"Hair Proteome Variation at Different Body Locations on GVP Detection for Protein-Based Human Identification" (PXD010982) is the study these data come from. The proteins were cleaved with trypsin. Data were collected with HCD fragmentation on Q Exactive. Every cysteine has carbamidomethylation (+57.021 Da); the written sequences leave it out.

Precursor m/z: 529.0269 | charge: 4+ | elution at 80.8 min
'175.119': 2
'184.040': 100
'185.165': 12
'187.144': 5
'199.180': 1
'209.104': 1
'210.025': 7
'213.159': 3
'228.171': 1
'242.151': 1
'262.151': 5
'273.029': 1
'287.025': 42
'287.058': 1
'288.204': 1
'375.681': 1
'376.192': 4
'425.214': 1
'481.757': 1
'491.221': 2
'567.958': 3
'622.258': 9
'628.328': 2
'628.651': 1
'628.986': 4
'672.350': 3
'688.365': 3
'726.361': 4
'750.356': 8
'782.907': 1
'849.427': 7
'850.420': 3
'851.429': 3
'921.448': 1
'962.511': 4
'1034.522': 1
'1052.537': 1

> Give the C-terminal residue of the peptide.
R, arginine.

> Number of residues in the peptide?
It contains 19 residues.

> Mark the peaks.
m/z 175.119: y1 +R
m/z 262.151: y2 +S
m/z 376.192: y3 +N
m/z 491.221: y4 +D
m/z 622.258: y5 +M
m/z 750.356: y6 +K
m/z 375.681: y6²⁺
m/z 849.427: y7 +V
m/z 425.214: y7²⁺
m/z 962.511: y8 +I
m/z 481.757: y8²⁺
m/z 726.361: y13²⁺
m/z 782.907: y14²⁺ +I
m/z 851.429: y15²⁺ +H
m/z 567.958: y15³⁺
m/z 1052.537: b10
m/z 1034.522: b10-H2O
m/z 199.180: a2

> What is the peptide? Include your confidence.
1. ILNAHISDTSVIVKMDNSR: 0.90